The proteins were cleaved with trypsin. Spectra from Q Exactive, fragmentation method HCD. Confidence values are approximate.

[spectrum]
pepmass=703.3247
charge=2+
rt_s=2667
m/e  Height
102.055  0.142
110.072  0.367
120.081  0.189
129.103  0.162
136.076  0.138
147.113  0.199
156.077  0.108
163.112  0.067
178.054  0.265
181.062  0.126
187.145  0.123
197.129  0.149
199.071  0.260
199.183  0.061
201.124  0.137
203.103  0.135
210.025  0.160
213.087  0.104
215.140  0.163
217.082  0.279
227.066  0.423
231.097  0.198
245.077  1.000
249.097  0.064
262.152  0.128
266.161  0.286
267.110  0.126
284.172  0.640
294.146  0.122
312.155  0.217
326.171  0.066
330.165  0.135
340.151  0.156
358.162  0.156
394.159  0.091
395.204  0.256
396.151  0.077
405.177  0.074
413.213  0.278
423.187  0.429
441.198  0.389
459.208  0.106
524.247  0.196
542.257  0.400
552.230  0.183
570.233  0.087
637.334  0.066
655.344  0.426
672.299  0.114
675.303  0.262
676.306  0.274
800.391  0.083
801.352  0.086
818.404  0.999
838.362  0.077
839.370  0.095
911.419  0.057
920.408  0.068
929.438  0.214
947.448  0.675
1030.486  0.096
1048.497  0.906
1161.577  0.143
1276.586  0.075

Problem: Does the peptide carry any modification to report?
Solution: No, there is none to report.

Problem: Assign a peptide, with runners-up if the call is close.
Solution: EDLTEYLEEHK, 0.99

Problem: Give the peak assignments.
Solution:
102.055 a(1)
110.072 H immonium
129.103 y(1)-H2O
136.076 Y immonium
147.113 y(1)
187.145 internal-LT-CO
197.129 internal-LT-H2O
203.103 internal-TE-CO
213.087 internal-TE-H2O
215.140 internal-LT
217.082 a(2)
227.066 b(2)-H2O
231.097 internal-TE
245.077 b(2)
249.097 internal-EH-H2O
266.161 y(2)-H2O
267.110 internal-EH
284.172 y(2)
330.165 a(3)
340.151 b(3)-H2O
358.162 b(3)
394.159 internal-TEY
395.204 y(3)-H2O
396.151 internal-EEH
413.213 y(3)
441.198 b(4)-H2O
459.208 b(4)
524.247 y(4)-H2O
542.257 y(4)
637.334 y(5)-H2O
655.344 y(5)
800.391 y(6)-H2O
818.404 y(6)
929.438 y(7)-H2O
947.448 y(7)
1030.486 y(8)-H2O
1048.497 y(8)
1161.577 y(9)

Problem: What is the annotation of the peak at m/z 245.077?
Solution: The peak at m/z 245.077 is b(2): the first 2 residues (ED), charge 1+.

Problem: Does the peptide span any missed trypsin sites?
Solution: No missed sites.

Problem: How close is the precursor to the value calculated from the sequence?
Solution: m/z (calc) = 703.3277; error = -4.3 ppm.

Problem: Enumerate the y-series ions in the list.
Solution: y1, y2, y3, y4, y5, y6, y7, y8 and y9.